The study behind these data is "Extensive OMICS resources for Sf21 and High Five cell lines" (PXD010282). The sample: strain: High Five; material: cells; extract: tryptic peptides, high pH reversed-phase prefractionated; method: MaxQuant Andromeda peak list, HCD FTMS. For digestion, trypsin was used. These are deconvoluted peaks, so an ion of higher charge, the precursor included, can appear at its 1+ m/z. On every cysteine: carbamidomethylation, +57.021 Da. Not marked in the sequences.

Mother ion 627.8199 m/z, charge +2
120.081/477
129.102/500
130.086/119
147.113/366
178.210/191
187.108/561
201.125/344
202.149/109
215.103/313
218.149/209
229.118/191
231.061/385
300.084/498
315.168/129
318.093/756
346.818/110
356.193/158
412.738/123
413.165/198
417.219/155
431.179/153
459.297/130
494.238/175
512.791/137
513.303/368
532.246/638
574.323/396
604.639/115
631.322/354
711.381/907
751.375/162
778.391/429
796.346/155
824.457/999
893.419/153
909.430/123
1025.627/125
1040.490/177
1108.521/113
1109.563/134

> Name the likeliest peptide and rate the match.
  DDSILHDLQAK | confident, 99%

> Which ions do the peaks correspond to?
129.102 y1-H2O, 130.086 y1-NH3, 147.113 y1, 201.125 y2-NH3, 218.149 y2, 229.118 int. DL, 231.061 b2, 300.084 b3-H2O, 318.093 b3, 356.193 y6²⁺, 412.738 y7²⁺, 413.165 b4-H2O, 431.179 b4, 459.297 y4, 494.238 int. HDLQ, 512.791 y9²⁺, 574.323 y5, 711.381 y6, 796.346 b7, 824.457 y7, 909.430 b8, 1108.521 b10